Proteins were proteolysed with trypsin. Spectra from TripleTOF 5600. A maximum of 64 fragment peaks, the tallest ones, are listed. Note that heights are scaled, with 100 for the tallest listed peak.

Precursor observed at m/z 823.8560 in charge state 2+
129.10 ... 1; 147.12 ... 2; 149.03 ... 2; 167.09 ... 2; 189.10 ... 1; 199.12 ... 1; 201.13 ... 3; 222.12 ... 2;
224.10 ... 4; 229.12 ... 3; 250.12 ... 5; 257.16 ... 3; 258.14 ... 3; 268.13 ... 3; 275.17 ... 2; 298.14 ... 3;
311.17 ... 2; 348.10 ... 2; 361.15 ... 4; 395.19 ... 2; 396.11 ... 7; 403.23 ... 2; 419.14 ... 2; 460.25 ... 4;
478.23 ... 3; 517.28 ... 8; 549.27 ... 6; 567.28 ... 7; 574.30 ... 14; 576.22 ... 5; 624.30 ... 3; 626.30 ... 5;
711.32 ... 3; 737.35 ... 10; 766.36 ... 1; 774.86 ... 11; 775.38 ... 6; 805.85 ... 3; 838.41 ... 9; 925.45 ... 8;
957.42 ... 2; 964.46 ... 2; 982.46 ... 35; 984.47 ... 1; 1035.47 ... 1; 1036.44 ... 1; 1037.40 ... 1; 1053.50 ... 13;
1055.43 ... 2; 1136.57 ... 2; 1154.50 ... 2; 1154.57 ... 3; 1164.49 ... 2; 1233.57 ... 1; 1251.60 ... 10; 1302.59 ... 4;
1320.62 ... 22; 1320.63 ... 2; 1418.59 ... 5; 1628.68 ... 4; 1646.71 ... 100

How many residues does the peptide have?
A total of 16 residues.

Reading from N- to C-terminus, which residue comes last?
K, that is, lysine.

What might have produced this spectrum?
#1 VES[Phospho]PTAGSTYGGGQQK 99%

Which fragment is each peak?
y2	275.17
y3	403.23
y4	460.25
y5	517.28
y6	574.30
y7	737.35
y8	838.41
y9	925.45
y10	982.46
y11	1053.50
y13	1251.60
y13 2+	626.30
y14	1418.59
b2	229.12
b3	396.11
y2-NH3	258.14
y10-H2O	964.46
y11-H2O	1035.47
y13-H2O	1233.57
y14-H3PO4	1320.62
b3-H3PO4	298.14
b4-H3PO4	395.19
b5-H2O	576.22
b6-H3PO4	567.28
b7-H3PO4	624.30
b8-H3PO4	711.32
b10-H2O	1055.43
a2	201.13
precursor-H3PO4 2+	774.86
precursor	1646.71

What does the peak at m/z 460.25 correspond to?
Assignment for m/z 460.25: y4, i.e. the last 4 residues (GQQK), charge 1+.